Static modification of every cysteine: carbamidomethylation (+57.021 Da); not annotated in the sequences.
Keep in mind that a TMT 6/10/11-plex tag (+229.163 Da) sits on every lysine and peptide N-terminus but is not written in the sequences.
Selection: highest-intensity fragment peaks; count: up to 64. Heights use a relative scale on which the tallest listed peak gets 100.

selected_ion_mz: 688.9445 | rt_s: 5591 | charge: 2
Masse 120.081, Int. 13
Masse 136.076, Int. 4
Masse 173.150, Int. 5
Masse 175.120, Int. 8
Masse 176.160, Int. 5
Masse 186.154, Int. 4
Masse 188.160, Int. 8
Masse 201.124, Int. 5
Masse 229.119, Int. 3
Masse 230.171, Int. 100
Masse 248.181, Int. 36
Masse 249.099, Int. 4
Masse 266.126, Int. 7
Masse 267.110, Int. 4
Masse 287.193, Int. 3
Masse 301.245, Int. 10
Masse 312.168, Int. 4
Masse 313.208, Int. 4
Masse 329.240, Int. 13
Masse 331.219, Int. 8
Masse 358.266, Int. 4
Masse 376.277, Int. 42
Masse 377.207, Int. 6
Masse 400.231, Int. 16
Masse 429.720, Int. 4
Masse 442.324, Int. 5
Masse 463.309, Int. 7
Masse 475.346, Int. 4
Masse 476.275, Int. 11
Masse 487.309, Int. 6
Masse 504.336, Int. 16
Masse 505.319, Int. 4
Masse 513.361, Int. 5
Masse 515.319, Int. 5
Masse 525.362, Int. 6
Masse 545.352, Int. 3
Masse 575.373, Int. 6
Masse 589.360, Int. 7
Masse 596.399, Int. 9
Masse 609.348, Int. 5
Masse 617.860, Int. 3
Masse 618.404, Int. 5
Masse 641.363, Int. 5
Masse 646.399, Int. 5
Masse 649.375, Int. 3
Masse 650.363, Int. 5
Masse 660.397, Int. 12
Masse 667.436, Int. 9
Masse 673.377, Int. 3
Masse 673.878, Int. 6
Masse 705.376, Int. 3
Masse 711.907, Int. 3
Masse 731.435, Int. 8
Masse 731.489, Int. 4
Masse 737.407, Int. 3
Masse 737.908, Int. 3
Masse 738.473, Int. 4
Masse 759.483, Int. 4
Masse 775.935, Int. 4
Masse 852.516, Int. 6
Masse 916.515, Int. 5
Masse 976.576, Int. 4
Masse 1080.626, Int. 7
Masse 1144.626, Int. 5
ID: TLTTLLEK (99%)
Chemical formula: C57[13C]8H115N11[15N]2O18; Backbone bonds with an ion: 6 of 7; Source protein: Exocyst complex component 8 (Exoc8, Q6PGF7); Precursor neutral mass: 1375.874 Da; Order taken from the database: L2-T3
Peak labels: 230.17 (intact tag), 331.22 (b1), 358.27 (y1-H2O), 376.28 (y1), 487.31 (y2-H2O), 505.32 (y2), 515.32 (y7-NH3²⁺), 545.35 (b3), 618.40 (y3), 646.40 (b4), 731.49 (y4), 759.48 (b5)

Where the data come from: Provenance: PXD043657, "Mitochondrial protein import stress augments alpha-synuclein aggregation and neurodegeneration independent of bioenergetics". Organism of origin: Mus musculus. The sample: material: spinal cord, Triton X-100 insoluble fraction; extract: 0.5% Triton X-100 insoluble fraction. Digestion enzyme: trypsin. Spectra from Orbitrap Fusion Lumos.